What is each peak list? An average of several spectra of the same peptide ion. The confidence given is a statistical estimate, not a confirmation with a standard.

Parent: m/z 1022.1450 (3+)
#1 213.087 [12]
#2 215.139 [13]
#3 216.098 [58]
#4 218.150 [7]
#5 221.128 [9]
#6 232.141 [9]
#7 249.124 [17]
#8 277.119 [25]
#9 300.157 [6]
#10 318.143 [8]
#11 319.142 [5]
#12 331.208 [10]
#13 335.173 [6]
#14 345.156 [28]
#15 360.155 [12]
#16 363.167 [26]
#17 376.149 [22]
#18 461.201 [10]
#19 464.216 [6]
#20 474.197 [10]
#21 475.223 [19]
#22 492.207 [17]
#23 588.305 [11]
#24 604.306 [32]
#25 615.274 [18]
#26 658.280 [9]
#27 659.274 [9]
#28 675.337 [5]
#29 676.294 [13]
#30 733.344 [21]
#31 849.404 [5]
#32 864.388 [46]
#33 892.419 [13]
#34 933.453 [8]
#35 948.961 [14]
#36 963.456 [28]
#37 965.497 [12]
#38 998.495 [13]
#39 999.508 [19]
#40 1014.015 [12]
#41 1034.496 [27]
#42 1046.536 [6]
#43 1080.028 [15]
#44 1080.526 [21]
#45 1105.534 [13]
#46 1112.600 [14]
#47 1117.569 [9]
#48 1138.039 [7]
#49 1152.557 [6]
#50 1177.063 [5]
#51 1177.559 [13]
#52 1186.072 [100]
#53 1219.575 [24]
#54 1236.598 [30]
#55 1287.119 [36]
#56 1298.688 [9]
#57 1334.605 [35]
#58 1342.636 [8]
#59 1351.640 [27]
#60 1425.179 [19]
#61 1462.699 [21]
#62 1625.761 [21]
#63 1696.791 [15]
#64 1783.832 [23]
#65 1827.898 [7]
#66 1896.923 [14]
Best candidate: NTFETTPDYVLSAYKDNAAVMEGSEVGR (0.99)
Formula: C132H202N34O48S
Theoretical neutral mass: 3063.4131 Da
Residues the ladder does not order: N1-T2, P7-D8, G23-E25, G27-R28
Fragment assignments: 213.087 = internal-PD, 216.098 = b2, 221.128 = internal-TF-CO, 232.141 = y2, 249.124 = internal-TF, 277.119 = internal-FE, 300.157 = internal-TTP, 331.208 = y3, 335.173 = a3, 345.156 = b3-H2O, 360.155 = internal-VME, 363.167 = b3, 376.149 = internal-PDY, 464.216 = a4, 474.197 = b4-H2O, 475.223 = internal-PDYV, 492.207 = b4, 588.305 = internal-PDYVL, 604.306 = y6, 675.337 = internal-PDYVLS, 676.294 = b6-H2O, 733.344 = y7, 864.388 = y8, 892.419 = y17^2+, 948.961 = y18^2+, 963.456 = y9, 998.495 = y19^2+, 1034.496 = y10, 1080.028 = y20^2+, 1080.526 = y20^2+ M+1, 1105.534 = y11, 1177.063 = y22-H2O^2+, 1177.559 = y22-NH3^2+, 1186.072 = y22^2+, 1219.575 = y12, 1236.598 = y23^2+, 1287.119 = y24^2+, 1334.605 = y13, 1342.636 = y25-H2O^2+, 1351.640 = y25^2+, 1425.179 = y26^2+, 1462.699 = y14, 1625.761 = y15, 1696.791 = y16, 1783.832 = y17, 1896.923 = y18

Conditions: The sample is from Escherichia coli. Acquired with HCD fragmentation.